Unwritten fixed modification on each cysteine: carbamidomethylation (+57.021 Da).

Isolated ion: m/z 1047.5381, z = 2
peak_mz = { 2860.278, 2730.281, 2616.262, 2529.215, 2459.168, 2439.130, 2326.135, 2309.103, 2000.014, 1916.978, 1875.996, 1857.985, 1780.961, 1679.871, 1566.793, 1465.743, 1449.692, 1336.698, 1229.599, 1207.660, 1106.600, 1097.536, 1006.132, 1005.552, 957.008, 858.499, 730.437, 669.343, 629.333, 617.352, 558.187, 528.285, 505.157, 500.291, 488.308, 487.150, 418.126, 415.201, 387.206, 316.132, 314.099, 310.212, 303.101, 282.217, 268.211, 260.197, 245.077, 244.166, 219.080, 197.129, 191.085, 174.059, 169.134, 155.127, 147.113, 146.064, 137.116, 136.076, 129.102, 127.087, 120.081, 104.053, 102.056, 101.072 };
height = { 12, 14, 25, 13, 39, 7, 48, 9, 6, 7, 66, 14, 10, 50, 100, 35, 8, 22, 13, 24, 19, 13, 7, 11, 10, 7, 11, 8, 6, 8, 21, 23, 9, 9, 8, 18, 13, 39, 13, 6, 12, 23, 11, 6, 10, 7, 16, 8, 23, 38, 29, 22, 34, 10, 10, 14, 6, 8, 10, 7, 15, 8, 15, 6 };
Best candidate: M[Oxidation]APVITEETTFQLEDIIK, probability 0.99
Mods: oxidation on M1
Monoisotopic mass: 2093.0602 Da
Precursor error: +0.7 ppm
Explained intensity: 62%
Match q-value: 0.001
Taxon: Gallus gallus
Precursor neutral mass: 2093.062 Da
Interpreted peaks: y13 (1566.79), y16 (1876.00), y14 (1679.87), b4 (415.20), int PV (197.13), y12 (1465.74), int PV-CO (169.13), a2 (191.09), y10 (1207.66), b5 (528.29), int PVI (310.21), b2 (219.08), y11 (1336.70), y9 (1106.60), int ED (245.08), Imm-E (102.06), Imm-F (120.08), y16-H2O (1857.99), a4 (387.21), y6 (730.44), y1 (147.11), y1-H2O (129.10), a5 (500.29), y4 (488.31), y5 (617.35), int PVITEE (669.34), Imm-M (104.05), y2 (260.20), y7 (858.50), b3 (316.13), b6 (629.33), Imm-Q (101.07)

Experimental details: The sample under study is from Gallus gallus. Experimental condition: material: mitotic chromosome scaffold; silac mix: SMC2 on versus SMC2 off. Protease used: trypsin. Acquired on LTQ Orbitrap Velos.